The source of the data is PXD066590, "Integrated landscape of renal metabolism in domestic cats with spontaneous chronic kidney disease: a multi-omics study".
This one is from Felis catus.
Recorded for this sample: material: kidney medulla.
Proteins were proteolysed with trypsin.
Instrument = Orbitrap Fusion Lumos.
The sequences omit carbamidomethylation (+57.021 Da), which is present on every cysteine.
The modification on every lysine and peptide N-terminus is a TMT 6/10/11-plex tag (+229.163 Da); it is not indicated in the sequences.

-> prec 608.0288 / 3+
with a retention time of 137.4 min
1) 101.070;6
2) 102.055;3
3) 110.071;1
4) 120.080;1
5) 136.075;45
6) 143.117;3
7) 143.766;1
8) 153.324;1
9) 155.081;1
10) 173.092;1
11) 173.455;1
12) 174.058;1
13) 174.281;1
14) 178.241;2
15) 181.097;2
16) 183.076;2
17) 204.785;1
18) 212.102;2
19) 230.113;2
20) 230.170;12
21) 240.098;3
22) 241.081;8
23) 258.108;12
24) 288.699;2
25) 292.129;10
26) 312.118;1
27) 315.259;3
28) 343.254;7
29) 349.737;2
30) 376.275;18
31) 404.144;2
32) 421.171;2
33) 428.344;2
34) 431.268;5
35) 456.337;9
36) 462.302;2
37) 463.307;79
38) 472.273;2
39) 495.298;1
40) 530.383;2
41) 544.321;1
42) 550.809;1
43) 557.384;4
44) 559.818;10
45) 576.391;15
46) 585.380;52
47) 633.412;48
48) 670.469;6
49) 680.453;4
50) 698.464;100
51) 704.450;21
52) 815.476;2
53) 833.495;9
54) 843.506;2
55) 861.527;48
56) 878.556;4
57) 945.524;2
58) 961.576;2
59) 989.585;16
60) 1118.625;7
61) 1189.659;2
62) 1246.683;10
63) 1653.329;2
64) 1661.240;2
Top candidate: LIELYQEAGISK
Certainty: 99%
Calculated mass: 1821.0653 Da | Precursor error: -0.4 ppm | Explained intensity: 89% | Bond coverage: 11 of 11 | Species: Felis catus | Order taken from the database: none
Identified fragments:
ion	m/z
Imm-Q	101.070
Imm-E	102.055
Imm-Y	136.075
QE-CO internal	230.113
cleaved tag	230.170
QE-H2O internal	240.098
QE internal	258.108
y3²⁺	288.699
YQ internal	292.129
a1	315.259
b1	343.254
y1	376.275
YQE internal	421.171
a2	428.344
b2	456.337
y2	463.307
y7-H2O²⁺	472.273
a3	557.384
y3	576.391
b3	585.380
y4	633.412
a4	670.469
b4-H2O	680.453
b4	698.464
y5	704.450
y6-H2O	815.476
y6	833.495
b5	861.527
b6	989.585
b7	1118.625
b8	1189.659
b9	1246.683